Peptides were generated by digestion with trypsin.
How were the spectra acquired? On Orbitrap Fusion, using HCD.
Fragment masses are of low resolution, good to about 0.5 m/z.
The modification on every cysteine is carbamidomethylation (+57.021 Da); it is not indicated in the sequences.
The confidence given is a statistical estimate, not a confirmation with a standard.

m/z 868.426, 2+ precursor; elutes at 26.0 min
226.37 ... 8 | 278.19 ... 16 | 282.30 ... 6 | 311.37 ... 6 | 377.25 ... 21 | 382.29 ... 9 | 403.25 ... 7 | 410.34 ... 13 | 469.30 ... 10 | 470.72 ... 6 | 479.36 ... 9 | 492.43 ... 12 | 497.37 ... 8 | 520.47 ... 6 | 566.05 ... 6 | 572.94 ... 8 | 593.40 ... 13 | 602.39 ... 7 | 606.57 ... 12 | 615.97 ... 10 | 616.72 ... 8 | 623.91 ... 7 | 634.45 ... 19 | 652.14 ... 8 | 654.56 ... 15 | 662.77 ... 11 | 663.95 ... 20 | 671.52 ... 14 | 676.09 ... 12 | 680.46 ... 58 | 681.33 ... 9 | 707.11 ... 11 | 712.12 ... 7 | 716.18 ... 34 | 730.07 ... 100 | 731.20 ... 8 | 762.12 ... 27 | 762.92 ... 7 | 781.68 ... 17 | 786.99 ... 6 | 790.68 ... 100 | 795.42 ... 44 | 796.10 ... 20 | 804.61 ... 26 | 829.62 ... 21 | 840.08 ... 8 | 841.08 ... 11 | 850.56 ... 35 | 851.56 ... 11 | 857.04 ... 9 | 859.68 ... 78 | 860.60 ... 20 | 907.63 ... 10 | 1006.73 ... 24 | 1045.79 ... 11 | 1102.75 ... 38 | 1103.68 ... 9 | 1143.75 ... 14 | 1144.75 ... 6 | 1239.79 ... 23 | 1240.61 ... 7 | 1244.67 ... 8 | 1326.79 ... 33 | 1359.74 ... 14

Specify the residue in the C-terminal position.
That is lysine (K).

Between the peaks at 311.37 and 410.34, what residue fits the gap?
Spacing 98.97 -> valine (V), residue mass 99.07.

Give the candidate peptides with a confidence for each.
GVGPVSHGSEVHTDVMK
Confidence: 0.99
Alternatives: none close

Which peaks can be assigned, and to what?
730.07 -> b15++, 790.68 -> y15++, 859.68 -> precursor-H2O++, 680.46 -> b14++, 795.42 -> b16++, 1102.75 -> y10+, 1326.79 -> y12+, 762.12 -> y14++, 1006.73 -> b11+, 1239.79 -> y11+, 829.62 -> y7+, 377.25 -> y3+, 663.95 -> y12++, 634.45 -> b7+, 781.68 -> y15-H2O++, 278.19 -> y2+, 1359.74 -> b14+, 1143.75 -> b12+, 410.34 -> b5+, 593.40 -> y5+, 606.57 -> a7+, 492.43 -> y4+, 1045.79 -> y9+, 907.63 -> b10+, 469.30 -> a6+, 479.36 -> b6-H2O+, 382.29 -> a5+, 1103.68 -> y10+ isotope, 840.08 -> y16++, 497.37 -> b6+, 1244.67 -> b13+, 616.72 -> b7-H2O+, 1240.61 -> y11+ isotope, 311.37 -> b4+, 1144.75 -> b12+ isotope